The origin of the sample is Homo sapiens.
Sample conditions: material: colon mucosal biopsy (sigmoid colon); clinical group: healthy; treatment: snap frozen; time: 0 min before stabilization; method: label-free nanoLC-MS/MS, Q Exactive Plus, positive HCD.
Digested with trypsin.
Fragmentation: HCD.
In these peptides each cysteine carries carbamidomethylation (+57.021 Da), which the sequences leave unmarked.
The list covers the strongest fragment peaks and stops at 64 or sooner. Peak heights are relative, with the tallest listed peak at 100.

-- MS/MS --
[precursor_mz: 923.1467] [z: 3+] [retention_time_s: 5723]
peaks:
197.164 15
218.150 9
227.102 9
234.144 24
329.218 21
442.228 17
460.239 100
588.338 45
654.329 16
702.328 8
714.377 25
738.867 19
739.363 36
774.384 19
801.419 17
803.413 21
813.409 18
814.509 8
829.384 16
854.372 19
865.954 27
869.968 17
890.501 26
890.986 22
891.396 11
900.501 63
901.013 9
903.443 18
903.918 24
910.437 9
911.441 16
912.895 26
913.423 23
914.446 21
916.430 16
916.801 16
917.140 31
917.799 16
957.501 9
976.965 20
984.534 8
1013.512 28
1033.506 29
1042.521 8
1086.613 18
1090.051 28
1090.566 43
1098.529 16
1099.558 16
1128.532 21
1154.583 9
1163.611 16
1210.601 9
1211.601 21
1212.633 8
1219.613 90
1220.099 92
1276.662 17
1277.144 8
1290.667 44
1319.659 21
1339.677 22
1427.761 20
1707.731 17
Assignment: KSLPEEDVAEIQHAEEFLIKPESK with an M+1 precursor, probability 0.90
Mods: none | Formula: C123H196N30O42 | Calculated monoisotopic mass: 2765.4123 Da | Explained intensity: 46% | Bonds covered: 14 of 23 | Protein: H/ACA ribonucleoprotein complex subunit DKC1 (DKC1, O60832)
Assigned peaks: y4 = 460.239, y21++ = 1219.613, y5 = 588.338, b13++ M+1 = 739.363, p-NH3+++ = 917.140, b18++ = 1033.506, b19++ = 1090.051, y12++ = 714.377, y2 = 234.144, b12 = 1339.677, b11 = 1211.601, b3 = 329.218, y23++ = 1319.659, y12 = 1427.761, b17++ = 976.965, b13++ = 738.867, b14++ = 774.384, y21+++ = 813.409, b16++ = 903.443, y4-H2O = 442.228, p-H2O+++ = 916.801, b10 = 1098.529, y21-H2O++ = 1210.601, int PE = 227.102, y7 = 814.509, y17++ = 984.534